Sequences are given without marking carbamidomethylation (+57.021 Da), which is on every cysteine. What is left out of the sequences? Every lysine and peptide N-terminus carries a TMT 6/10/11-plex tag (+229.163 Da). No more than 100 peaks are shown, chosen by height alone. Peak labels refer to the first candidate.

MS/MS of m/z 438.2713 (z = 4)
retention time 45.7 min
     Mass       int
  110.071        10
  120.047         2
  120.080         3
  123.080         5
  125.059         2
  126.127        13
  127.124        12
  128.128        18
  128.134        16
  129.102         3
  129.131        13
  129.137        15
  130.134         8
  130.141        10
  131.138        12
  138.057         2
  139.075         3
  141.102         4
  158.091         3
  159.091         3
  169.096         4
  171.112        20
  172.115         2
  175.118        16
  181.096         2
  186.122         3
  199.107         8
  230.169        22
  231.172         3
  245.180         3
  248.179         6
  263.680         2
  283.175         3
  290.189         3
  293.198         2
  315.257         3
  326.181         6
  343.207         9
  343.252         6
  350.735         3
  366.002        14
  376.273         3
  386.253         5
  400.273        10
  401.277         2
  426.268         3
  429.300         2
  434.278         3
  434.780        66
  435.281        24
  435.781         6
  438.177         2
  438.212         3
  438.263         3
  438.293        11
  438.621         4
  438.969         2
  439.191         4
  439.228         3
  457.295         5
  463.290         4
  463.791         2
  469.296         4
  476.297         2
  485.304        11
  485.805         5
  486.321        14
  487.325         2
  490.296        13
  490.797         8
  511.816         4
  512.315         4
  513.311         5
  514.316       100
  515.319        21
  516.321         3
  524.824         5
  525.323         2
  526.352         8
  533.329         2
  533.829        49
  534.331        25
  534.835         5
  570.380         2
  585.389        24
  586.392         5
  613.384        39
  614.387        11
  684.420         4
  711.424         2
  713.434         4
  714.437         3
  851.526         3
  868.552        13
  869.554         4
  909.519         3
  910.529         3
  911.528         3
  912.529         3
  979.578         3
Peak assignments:
- 126.127: reporter
- 127.124: reporter
- 128.128: reporter
- 128.134: reporter
- 129.131: reporter
- 129.137: reporter
- 130.134: reporter
- 130.141: reporter
- 131.138: reporter
- 141.102: internal AP-CO
- 158.091: y1-NH3
- 169.096: internal AP
- 171.112: internal VA
- 172.115: internal VA M+1
- 175.118: y1
- 181.096: internal PT-H2O
- 199.107: internal PT
- 230.169: intact tag
- 231.172: intact tag M+1
- 290.189: y6+++
- 315.257: a1
- 326.181: y3-NH3
- 343.207: y3
- 343.252: b1
- 350.735: y4++
- 386.253: y5++
- 400.273: b2
- 401.277: b2 M+1
- 426.268: y6-NH3++
- 429.300: internal AK
- 434.780: y6++
- 435.281: y6++ M+1
- 435.781: y6++ M+2
- 476.297: y7-H2O++
- 485.304: y7++
- 485.805: y7++ M+1
- 486.321: a3
- 487.325: a3 M+1
- 514.316: b3
- 515.319: b3 M+1
- 516.321: b3 M+2
- 524.824: y8-H2O++
- 525.323: y8-H2O++ M+1
- 526.352: internal PAK
- 533.829: y8++
- 534.331: y8++ M+1
- 534.835: y8++ M+2
- 585.389: a4
- 586.392: a4 M+1
- 613.384: b4
- 614.387: b4 M+1
- 684.420: b5
- 851.526: y6-NH3
- 868.552: y6
- 869.554: y6 M+1
- 979.578: b8
Best match: LGNVAPTPAKPAR
Assignment confidence: 99%
Molecular formula: C73[13C]8H138N20[15N]2O20 | Calculated monoisotopic mass: 1749.0667 Da | Explained intensity: 80% | Bond coverage: 11 of 12 | Source protein: Treacle protein (Tcof1, O08784) | Protein positions: 242-254 | Precursor neutral mass: 1749.056 Da | Stretches of unproven order: P11-A12

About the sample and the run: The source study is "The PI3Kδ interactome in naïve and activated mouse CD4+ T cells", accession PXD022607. Sampled organism(s): Mus musculus. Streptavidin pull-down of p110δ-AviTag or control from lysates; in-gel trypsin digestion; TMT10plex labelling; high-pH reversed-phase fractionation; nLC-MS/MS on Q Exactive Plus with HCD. Proteins were proteolysed with trypsin. Data were collected with HCD fragmentation on Q Exactive Plus.